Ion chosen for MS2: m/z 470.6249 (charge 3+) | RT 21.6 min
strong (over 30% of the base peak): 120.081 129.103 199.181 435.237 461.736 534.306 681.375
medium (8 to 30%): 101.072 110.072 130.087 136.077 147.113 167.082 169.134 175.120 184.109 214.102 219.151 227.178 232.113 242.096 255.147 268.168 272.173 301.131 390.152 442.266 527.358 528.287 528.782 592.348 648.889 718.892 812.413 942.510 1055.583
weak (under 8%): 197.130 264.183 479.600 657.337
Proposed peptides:
1. LLKLDYHPVAIK (prob. 99%)
Elemental formula: C68H112N16O16
Calculated monoisotopic mass: 1408.8442 Da
Explained intensity: 32%
Backbone bonds with an ion: 6 of 11
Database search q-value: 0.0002
Neutral mass: 1408.853 Da
Peaks accounted for:
y1-H2O	129.103
a2	199.181
y5	527.358
H immonium	110.072
y10++	592.348
y1	147.113
y1-NH3	130.087
b3-H2O++	169.134
Y immonium	136.077
internal-PVA	268.168
y9	1055.583
b2	227.178
y11++	648.889
y8	942.510
y5++	264.183
Likely co-fragmented peptide: QMFVYPR (2+, m/z 470.74): y1 175.120, y2 272.173, y3 435.237, y4 534.306, y5 681.375, y6 812.413

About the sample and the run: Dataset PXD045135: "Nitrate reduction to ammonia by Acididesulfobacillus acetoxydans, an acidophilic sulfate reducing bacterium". The sample derives from Acididesulfobacillus acetoxydans. Conditions of this sample: strain: DSM 29876; material: cells; medium: anoxic basal medium with glycerol and yeast extract; time: mid-exponential phase; treatment: nitrate as electron acceptor (20 mM nitrate). The proteins had been digested by trypsin. Instrument: Orbitrap Exploris 480, HCD.